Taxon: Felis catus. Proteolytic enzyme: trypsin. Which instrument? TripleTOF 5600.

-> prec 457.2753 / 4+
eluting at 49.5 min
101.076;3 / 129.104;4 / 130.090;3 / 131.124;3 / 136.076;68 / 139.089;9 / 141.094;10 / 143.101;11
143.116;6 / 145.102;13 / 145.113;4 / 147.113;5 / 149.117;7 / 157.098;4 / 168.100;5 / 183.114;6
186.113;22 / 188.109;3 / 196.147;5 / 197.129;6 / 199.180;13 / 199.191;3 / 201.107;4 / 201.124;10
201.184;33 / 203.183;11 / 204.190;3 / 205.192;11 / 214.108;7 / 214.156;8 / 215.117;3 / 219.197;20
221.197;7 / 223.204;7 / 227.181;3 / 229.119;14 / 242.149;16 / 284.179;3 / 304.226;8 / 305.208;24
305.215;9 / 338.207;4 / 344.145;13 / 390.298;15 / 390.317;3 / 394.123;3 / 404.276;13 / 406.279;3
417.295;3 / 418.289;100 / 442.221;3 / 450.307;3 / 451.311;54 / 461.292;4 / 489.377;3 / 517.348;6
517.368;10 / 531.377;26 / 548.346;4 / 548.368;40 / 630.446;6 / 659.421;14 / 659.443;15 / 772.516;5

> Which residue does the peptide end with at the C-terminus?
K, that is, lysine.

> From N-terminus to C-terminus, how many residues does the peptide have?
A total of 10 residues.

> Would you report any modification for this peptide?
Yes, this peptide carries an iTRAQ 8-plex tag on the N-terminus and an iTRAQ 8-plex tag on K10.

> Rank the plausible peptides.
1) (itraq8)-IIQLLDDYPK(itraq8) (confidence 99%)

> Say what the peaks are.
451.31 (y1), 548.37 (y2), 418.29 (b1), 531.38 (b2), 659.44 (b3), 772.52 (b4), 390.30 (a1), 214.16 (int IQ-CO), 242.15 (int IQ), 344.15 (int LDD), 394.12 (int DDY), 136.08 (imm Y), 305.21 (intact tag)